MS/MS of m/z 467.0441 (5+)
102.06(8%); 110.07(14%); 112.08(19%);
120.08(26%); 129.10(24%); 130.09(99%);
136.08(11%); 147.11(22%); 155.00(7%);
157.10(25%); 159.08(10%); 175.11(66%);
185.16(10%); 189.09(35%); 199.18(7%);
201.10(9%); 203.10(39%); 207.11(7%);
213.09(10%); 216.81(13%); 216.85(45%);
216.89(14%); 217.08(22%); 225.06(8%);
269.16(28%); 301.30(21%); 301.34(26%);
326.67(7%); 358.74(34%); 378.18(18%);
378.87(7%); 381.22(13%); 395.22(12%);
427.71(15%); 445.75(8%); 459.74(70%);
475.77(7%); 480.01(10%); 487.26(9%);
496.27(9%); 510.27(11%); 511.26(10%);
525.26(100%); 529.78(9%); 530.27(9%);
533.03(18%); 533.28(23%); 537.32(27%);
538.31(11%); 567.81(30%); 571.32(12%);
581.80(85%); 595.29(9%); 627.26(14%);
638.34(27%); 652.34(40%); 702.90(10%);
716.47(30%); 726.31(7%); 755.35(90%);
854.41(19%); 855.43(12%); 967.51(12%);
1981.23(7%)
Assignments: 102.06 is immonium E, 110.07 is immonium H, 129.10 is y1-H2O, 130.09 is y1-NH3, 136.08 is immonium Y, 147.11 is y1, 175.11 is a2, 203.10 is b2, 269.16 is y4²⁺, 326.67 is y5²⁺, 378.18 is y6²⁺, 427.71 is y7²⁺, 487.26 is b9-H2O²⁺, 496.27 is b9²⁺, 537.32 is y4, 652.34 is y5, 755.35 is y6, 854.41 is y7, 967.51 is y8
First choice: TTPDGRLLHEMILVCDAYRK
Certainty: highly likely, 90%
PTMs: none; Theoretical neutral mass: 2330.1875 Da; Precursor mass error: -1.5 ppm; Share of listed intensity explained: 38%; Cleavages seen: 8 of 19; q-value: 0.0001; Protein match: Coatomer subunit beta (Copb1, Q9JIF7); Position in protein: 88-107; Taxon: Mus musculus; Neutral mass: 2330.184 Da

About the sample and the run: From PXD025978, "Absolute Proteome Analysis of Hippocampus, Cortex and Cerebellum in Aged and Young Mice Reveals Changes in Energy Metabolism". The sample was taken from Mus musculus. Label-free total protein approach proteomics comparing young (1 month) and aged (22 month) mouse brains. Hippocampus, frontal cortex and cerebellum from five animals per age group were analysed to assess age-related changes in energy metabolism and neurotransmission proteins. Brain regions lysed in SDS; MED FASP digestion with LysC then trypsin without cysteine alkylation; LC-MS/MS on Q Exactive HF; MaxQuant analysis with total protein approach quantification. Sample conditions: strain: C57BL/10J; extract: SDS lysate, MED FASP LysC and trypsin digest. Cleavage enzyme: trypsin. Peptides were fragmented with HCD and the spectra were recorded on Q Exactive HF.